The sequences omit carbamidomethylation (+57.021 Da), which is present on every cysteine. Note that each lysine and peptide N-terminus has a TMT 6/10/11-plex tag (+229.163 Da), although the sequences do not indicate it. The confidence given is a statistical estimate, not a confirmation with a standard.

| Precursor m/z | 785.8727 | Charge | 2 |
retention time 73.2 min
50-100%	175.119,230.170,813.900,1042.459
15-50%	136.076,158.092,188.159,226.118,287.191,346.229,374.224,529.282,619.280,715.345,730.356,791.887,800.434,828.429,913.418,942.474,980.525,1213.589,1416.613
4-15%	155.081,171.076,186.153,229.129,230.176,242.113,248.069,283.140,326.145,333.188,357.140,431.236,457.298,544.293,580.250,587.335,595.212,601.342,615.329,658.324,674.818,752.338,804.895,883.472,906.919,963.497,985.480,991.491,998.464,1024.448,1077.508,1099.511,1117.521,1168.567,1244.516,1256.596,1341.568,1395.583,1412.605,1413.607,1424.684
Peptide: PSDEGLYSCSAR
Confidence: 0.99
Chemical formula: C62[13C]4H104N17[15N]O24S | Error: +0.8 ppm | Share of listed intensity explained: 45% | Bond coverage: 8 of 11 | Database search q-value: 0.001 | Measured neutral mass: 1569.731 Da
Fragment annotation: Y immonium at 136.08, y1-NH3+ at 158.09, y1+ at 175.12, y2-NH3+ at 229.13, intact tag at 230.17, y3+ at 333.19, b3+ at 529.28, y5+ at 580.25, b4+ at 658.32, b5+ at 715.35, a6+ at 800.43, b6+ at 828.43, y8+ at 913.42, a7+ at 963.50, b7+ at 991.49, y9-H2O+ at 1024.45, y9+ at 1042.46, y11+ at 1244.52

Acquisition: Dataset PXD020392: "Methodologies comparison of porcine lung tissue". This sample is of Sus scrofa domesticus origin. Conditions of this sample: material: lung tissue; tmt mix: control and hydrogen sulfide inhalation lung samples; fraction: fraction 4. The digest was prepared with trypsin. MS2 spectra: HCD, acquired on Orbitrap Fusion Lumos.